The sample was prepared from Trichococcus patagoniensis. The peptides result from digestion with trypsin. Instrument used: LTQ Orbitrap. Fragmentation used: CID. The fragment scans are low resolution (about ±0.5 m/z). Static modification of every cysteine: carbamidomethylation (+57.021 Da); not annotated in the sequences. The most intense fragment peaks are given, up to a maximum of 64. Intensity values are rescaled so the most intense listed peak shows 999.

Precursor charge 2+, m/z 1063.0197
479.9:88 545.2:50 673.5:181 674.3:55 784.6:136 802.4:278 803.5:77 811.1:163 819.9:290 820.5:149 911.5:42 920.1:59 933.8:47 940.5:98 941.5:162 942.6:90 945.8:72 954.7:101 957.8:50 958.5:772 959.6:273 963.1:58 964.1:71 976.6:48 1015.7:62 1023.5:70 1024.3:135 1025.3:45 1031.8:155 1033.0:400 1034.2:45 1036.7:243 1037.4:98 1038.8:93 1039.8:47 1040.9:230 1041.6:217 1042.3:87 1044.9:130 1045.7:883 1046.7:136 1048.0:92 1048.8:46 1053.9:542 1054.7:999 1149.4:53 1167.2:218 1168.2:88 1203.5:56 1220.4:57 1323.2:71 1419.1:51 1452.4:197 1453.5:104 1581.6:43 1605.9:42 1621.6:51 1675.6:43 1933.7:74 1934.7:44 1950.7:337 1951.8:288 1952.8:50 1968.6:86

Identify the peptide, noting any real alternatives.
* AQSAETTSEFDREKLQER	0.99

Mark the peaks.
545.2 [y4], 673.5 [y5], 674.3 [y5 iso1], 802.4 [y6], 803.5 [y6 iso1], 819.9 [y13++], 920.1 [y15++], 940.5 [y7-H2O], 941.5 [y7-NH3], 942.6 [y7-NH3 iso1], 958.5 [y7], 959.6 [y7 iso1], 1024.3 [a10], 1053.9 [parent-H2O++], 1054.7 [parent-NH3++], 1149.4 [b11-H2O], 1167.2 [b11], 1168.2 [b11 iso1], 1203.5 [y9-NH3], 1220.4 [y9], 1452.4 [b13], 1453.5 [b13 iso1], 1621.6 [y13-NH3], 1675.6 [b15-H2O], 1933.7 [b17-NH3], 1934.7 [b17-NH3 iso1], 1950.7 [b17], 1951.8 [b17 iso1]

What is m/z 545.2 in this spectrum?
The peak at m/z 545.2 is y4: the last 4 residues (LQER), charge 1+.

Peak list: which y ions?
y4, y5, y6, y7, y9, y13 and y15.

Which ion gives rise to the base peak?
Ion parent-NH3++ is the peak at m/z 1054.7: the whole peptide after loss of ammonia.

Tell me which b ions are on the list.
b11, b13 and b17.